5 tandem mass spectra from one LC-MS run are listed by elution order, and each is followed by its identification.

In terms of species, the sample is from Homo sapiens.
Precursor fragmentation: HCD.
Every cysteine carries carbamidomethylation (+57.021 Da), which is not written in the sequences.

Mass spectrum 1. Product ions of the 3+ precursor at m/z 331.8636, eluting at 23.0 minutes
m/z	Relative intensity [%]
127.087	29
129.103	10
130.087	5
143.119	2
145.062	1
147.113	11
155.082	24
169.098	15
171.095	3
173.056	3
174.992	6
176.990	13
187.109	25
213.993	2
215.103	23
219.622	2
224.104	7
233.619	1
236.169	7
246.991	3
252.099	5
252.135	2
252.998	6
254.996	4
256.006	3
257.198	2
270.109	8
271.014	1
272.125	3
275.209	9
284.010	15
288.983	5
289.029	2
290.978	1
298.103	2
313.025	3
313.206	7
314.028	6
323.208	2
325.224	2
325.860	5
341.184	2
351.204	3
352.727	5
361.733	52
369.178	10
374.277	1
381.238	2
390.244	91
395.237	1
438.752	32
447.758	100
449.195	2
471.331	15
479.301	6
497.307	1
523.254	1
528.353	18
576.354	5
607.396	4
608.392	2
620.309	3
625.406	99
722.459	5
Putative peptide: VDGPPGPVKK - very high
Mods: none
Calculated mass: 992.5655 Da
Precursor error: +3.5 ppm
Matched peaks: 127.087 (GP-CO internal); 129.103 (y1-H2O); 130.087 (y1-NH3); 145.062 (DG-CO internal); 147.113 (y1); 155.082 (GP internal); 173.056 (DG internal); 187.109 (a2); 215.103 (b2); 236.169 (y4^2+); 252.135 (GPP internal); 257.198 (y2-H2O); 270.109 (DGP internal); 272.125 (b3); 275.209 (y2); 313.206 (y6^2+); 325.224 (PVK internal); 325.860 (precursor-H2O^3+); 341.184 (a4); 351.204 (PGPV internal); 361.733 (y7^2+); 369.178 (b4); 374.277 (y3); 390.244 (y8^2+); 438.752 (y9-H2O^2+); 447.758 (y9^2+); 471.331 (y4); 479.301 (PGPVK internal); 523.254 (b6); 528.353 (y5); 576.354 (PPGPVK internal); 620.309 (b7); 625.406 (y6); 722.459 (y7)

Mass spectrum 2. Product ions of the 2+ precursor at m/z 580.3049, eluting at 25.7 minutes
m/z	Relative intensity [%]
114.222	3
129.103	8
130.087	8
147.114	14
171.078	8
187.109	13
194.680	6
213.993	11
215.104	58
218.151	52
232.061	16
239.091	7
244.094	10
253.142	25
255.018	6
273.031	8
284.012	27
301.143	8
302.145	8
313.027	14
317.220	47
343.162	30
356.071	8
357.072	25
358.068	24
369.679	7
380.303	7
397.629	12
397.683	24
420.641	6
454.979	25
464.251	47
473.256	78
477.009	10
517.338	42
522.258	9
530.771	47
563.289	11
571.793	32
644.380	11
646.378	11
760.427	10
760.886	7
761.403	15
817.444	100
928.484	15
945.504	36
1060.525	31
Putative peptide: VDQGNESIVAK - very high
Mods: none
Calculated mass: 1158.5881 Da
Precursor error: +6.2 ppm
Matched peaks: 129.103 (y1-H2O); 130.087 (y1-NH3); 147.114 (y1); 187.109 (a2); 215.104 (b2); 218.151 (y2); 244.094 (DQ internal); 317.220 (y3); 343.162 (b3); 464.251 (y9-H2O^2+); 473.256 (y9^2+); 517.338 (y5); 522.258 (y10-NH3^2+); 530.771 (y10^2+); 571.793 (precursor-NH3^2+); 646.378 (y6); 760.427 (y7); 817.444 (y8); 928.484 (y9-NH3); 945.504 (y9); 1060.525 (y10)

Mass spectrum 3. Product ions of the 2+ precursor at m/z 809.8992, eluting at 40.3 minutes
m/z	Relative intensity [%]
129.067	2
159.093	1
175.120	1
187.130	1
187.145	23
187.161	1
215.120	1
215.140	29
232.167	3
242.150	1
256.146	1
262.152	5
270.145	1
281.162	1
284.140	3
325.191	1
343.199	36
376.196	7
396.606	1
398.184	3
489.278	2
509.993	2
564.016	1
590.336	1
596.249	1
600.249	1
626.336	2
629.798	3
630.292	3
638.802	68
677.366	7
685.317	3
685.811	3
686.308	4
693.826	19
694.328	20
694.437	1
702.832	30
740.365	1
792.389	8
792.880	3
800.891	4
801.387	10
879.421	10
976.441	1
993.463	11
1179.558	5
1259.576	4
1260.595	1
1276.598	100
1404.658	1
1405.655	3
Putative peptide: TLQPWNSDSTLNSR - very high
Mods: none
Calculated mass: 1617.7747 Da
Precursor error: +5.6 ppm
Matched peaks: 159.093 (Imm-W); 175.120 (y1); 187.145 (a2); 215.140 (b2); 242.150 (LQ internal); 256.146 (PW-CO internal); 262.152 (y2); 284.140 (PW internal); 325.191 (b3-H2O); 343.199 (b3); 376.196 (y3); 398.184 (PWN internal); 489.278 (y4); 626.336 (b5); 629.798 (y11-H2O^2+); 630.292 (y11-NH3^2+); 638.802 (y11^2+); 677.366 (y6); 693.826 (y12-H2O^2+); 694.328 (y12-H2O^2+ isotope); 702.832 (y12^2+); 792.389 (y7); 800.891 (precursor-H2O^2+); 801.387 (precursor-NH3^2+); 879.421 (y8); 976.441 (y9-NH3); 993.463 (y9); 1259.576 (y11-NH3); 1276.598 (y11); 1404.658 (y12)

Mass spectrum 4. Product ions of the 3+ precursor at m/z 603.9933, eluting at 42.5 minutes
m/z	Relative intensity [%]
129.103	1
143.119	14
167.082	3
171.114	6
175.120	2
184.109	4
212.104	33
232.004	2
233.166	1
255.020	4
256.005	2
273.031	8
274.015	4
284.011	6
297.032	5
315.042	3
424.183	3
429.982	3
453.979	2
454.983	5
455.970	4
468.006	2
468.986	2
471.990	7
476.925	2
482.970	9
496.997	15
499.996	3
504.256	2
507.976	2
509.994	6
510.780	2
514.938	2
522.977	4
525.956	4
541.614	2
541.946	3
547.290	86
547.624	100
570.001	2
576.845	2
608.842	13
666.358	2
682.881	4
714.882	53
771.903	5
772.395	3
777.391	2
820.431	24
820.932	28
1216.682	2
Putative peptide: AVPNPDPVTM[Oxidation]LQDIKR - high
Mods: oxidation on M10
Calculated mass: 1808.9455 Da
Precursor error: +7.0 ppm
Matched peaks: 143.119 (a2); 171.114 (b2); 175.120 (y1); 424.183 (PNPD internal); 510.780 (y8^2+); 514.938 (y13^3+); 547.290 (y14^3+); 547.624 (y14^3+ isotope); 576.845 (y10-CH4SO^2+); 608.842 (y10^2+); 666.358 (y11^2+); 682.881 (y12-CH4SO^2+); 714.882 (y12^2+); 771.903 (y13^2+); 772.395 (b8-H2O); 820.431 (y14^2+); 820.932 (y14^2+ isotope); 1216.682 (y10)

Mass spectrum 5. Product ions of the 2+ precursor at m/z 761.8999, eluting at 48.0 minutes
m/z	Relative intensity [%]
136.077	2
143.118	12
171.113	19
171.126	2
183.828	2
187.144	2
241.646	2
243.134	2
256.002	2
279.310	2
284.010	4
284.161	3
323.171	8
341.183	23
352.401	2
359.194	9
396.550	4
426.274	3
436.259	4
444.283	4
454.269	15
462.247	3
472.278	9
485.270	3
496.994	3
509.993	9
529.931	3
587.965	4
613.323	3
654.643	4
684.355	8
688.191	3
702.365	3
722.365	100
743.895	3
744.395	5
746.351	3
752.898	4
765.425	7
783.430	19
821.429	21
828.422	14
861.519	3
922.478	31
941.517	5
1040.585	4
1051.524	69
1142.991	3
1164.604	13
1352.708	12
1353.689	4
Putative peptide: AVSTIETVPYWTR - very high
Mods: none
Calculated mass: 1521.7827 Da
Precursor error: +1.6 ppm
Matched peaks: 136.077 (Imm-Y); 143.118 (a2); 171.113 (b2); 243.134 (IE internal); 341.183 (b4-H2O); 359.194 (b4); 444.283 (a5); 454.269 (b5-H2O); 462.247 (y3); 472.278 (b5); 684.355 (b7-H2O); 702.365 (b7); 722.365 (y5); 752.898 (precursor-H2O^2+); 783.430 (b8-H2O); 821.429 (y6); 922.478 (y7); 1051.524 (y8); 1164.604 (y9)